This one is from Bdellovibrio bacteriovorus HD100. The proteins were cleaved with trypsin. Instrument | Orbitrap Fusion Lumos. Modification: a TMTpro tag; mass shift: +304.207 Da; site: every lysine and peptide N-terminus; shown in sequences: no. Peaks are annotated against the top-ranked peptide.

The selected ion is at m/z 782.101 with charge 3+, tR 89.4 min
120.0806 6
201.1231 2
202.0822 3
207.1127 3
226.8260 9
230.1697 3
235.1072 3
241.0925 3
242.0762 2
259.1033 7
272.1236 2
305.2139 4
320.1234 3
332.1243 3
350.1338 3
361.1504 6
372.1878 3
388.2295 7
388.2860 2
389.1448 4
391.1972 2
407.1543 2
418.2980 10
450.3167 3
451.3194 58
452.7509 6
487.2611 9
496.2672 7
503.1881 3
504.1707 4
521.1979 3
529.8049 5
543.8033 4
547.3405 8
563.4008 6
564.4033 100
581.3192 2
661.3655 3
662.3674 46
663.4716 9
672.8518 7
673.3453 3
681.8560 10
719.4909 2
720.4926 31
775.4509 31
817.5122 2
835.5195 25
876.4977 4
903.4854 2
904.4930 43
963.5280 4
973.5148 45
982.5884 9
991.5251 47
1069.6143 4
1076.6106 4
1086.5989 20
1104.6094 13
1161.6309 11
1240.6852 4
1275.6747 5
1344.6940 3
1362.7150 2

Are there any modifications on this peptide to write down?
Negative.

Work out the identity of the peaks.
y1 at 451.3194 | y2 at 564.4033 | y3 at 663.4716 | y4 at 720.4926 | y5 at 835.5195 | y6 at 982.5884 | y7 at 1069.6143 | y9 at 1240.6852 | b1 at 418.2980 | b2 at 547.3405 | b3 at 662.3674 | b4 at 775.4509 | b5 at 904.4930 | b6 at 991.5251 | b7 at 1104.6094 | b8 at 1161.6309 | b9 at 1275.6747 | b10 at 1362.7150 | y5-H2O at 817.5122 | b6-H2O at 973.5148 | b7-H2O at 1086.5989 | b10-H2O at 1344.6940 | a5 at 876.4977 | a6 at 963.5280 | a7 at 1076.6106 | internal SI at 201.1231 | internal NS at 202.0822 | internal SF-CO at 207.1127 | internal SF at 235.1072 | internal GNS-H2O at 241.0925 | internal GNS at 259.1033 | internal DGV at 272.1236 | internal FDG at 320.1234 | internal SFD-H2O at 332.1243 | internal SFD at 350.1338 | internal SIGN at 372.1878 | internal SFDG at 407.1543 | immonium F at 120.0806 | whole tag at 305.2139

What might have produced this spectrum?
LEDLESIGNSFDGVLK (prob. 99%)

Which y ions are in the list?
y1, y2, y3, y4, y5, y6, y7 and y9.

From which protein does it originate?
Ribonuclease Y 1 (rny1, Q6MNQ3), residues 446 to 461.